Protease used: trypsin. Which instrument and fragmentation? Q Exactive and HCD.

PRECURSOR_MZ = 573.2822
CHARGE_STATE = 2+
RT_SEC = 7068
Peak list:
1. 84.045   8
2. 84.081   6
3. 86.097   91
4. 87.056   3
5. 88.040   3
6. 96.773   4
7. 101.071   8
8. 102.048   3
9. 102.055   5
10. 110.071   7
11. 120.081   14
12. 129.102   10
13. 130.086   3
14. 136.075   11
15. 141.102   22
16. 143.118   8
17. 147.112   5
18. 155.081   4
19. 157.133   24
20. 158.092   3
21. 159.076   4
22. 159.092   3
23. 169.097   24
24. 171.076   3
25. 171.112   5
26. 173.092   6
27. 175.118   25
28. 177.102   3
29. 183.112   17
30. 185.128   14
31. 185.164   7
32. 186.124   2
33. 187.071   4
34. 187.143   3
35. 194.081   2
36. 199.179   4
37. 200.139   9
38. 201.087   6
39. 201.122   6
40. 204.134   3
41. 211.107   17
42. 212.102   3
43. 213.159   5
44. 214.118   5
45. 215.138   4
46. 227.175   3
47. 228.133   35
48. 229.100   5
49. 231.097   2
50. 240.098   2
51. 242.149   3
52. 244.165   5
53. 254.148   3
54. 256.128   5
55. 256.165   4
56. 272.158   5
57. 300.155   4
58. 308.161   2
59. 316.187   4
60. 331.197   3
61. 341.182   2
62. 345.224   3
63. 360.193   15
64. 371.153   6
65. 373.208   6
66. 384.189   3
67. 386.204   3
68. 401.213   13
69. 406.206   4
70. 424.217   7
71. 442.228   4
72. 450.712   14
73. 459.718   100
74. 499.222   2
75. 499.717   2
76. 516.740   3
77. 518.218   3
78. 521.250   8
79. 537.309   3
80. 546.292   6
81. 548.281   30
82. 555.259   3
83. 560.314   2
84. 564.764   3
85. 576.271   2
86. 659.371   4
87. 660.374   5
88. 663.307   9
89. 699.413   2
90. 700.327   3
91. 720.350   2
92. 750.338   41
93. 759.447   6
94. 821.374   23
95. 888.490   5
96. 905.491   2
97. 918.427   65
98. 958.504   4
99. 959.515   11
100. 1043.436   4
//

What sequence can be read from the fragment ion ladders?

The neutral mass calculated from the precursor m/z 573.2822 and charge 2+ is 1144.550 Da.

Starting from water plus a proton (19.018), the y series reads from the C-terminus:
y1 175.118: +156.100 = R
y3 401.213: +226.095 = a gap that may be E + P (this step gives no order)
y4 548.281: +147.068 = F
y5 663.307: +115.026 = D
y6 750.338: +87.031 = S
y7 821.374: +71.036 = A
y8 918.427: +97.053 = P
Remainder from the last y ion to MH+: 227.13 = a gap that may be A + R, or L/I + N, or Q + V (this step gives no order)

That gives <227.13>PASDF<226.095>R; these steps do not settle the rest.

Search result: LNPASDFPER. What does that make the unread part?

227.13: LN, 227.127 by calculation
226.095: PE, 226.095 by calculation
Peptide mass: 1144.551 Da (calculated).

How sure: 99%
Ions assigned: 84.045 = imm. E-H2O | 86.097 = imm. L/I | 87.056 = imm. N | 88.040 = imm. D | 102.055 = imm. E | 120.081 = imm. F | 141.102 = internal PA-CO | 158.092 = y(1)-NH3 | 159.076 = internal AS | 169.097 = internal PA | 175.118 = y(1) | 200.139 = a(2) | 211.107 = b(2)-NH3 | 212.102 = internal NP | 228.133 = b(2) | 256.128 = internal PAS | 308.161 = b(3)-NH3 | 371.153 = internal PASD | 384.189 = y(3)-NH3 | 401.213 = y(3) | 450.712 = y(8)-H2O(2+) | 459.718 = y(8)(2+) | 516.740 = y(9)(2+) | 548.281 = y(4) | 564.764 = prec-NH3(2+) | 663.307 = y(5) | 750.338 = y(6) | 821.374 = y(7) | 918.427 = y(8)